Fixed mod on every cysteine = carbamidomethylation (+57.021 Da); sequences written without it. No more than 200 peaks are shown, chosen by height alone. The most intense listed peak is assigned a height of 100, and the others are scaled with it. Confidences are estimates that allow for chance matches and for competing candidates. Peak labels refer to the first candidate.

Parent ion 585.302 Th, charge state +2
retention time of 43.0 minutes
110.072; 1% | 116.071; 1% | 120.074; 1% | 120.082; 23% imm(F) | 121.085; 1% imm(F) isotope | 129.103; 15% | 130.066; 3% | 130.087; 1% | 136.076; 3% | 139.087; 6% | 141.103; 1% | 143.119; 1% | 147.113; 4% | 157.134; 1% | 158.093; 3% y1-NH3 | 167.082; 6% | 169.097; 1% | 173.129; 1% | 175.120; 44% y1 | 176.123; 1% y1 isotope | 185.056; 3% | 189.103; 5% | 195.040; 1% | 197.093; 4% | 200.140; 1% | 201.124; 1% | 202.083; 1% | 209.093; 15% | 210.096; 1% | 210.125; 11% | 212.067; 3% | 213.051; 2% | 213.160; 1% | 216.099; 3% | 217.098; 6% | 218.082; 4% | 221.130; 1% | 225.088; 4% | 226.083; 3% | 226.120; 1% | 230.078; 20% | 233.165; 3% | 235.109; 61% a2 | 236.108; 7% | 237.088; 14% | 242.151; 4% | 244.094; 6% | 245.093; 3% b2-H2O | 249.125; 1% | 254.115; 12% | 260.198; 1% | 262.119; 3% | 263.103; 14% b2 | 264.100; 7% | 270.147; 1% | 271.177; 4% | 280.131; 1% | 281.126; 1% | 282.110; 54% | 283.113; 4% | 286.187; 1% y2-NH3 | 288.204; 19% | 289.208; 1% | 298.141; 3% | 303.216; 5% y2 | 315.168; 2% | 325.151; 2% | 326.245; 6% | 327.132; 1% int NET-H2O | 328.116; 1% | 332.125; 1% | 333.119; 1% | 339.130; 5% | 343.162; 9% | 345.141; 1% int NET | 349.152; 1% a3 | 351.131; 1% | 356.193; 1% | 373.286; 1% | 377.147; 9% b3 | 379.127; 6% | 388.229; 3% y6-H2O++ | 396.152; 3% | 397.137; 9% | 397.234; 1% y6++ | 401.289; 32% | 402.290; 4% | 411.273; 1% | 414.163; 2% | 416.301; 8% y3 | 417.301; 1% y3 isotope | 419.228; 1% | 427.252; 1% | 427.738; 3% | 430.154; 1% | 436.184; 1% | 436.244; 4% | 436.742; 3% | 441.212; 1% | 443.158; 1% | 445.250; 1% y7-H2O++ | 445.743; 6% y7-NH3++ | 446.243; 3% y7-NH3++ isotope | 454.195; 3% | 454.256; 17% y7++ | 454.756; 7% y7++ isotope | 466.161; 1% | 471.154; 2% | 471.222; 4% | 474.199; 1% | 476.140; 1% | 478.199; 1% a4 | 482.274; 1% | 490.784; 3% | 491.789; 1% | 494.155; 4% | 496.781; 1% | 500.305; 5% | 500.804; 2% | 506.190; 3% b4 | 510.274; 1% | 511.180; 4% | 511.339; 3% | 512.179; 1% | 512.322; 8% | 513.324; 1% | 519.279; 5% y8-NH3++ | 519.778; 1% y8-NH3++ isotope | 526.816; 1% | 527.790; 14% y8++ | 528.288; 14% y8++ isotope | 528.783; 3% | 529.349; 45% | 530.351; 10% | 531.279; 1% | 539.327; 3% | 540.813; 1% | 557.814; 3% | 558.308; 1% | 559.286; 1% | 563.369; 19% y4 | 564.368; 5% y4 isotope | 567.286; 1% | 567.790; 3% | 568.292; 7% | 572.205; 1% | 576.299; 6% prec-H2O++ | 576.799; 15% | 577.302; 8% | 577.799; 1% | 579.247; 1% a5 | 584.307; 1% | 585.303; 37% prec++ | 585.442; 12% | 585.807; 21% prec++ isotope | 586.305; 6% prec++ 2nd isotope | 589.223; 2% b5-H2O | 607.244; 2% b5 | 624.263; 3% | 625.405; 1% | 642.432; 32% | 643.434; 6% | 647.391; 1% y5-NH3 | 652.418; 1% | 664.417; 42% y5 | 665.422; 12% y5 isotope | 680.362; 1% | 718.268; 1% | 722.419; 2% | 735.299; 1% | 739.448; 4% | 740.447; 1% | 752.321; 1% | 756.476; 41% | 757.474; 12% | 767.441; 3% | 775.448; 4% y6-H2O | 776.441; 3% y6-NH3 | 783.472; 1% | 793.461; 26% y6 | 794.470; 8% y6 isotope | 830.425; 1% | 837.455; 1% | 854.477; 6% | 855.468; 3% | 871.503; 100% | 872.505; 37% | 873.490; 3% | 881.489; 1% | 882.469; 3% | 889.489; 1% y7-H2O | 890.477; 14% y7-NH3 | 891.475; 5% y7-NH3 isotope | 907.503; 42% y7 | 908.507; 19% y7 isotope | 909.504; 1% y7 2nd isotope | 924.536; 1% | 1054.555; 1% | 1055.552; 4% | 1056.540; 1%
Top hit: N(deam)FNETFLKR, confident, 99%
PTMs: deamidation on N1
Chemical formula: C53H80N14O16
Theoretical neutral mass: 1168.5877 Da
Intensity explained: 39%
Neutral mass: 1168.589 Da
Order not fixed by the main ion series: none

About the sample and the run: Species: Homo sapiens. The digest was prepared with trypsin. Fragmentation: HCD.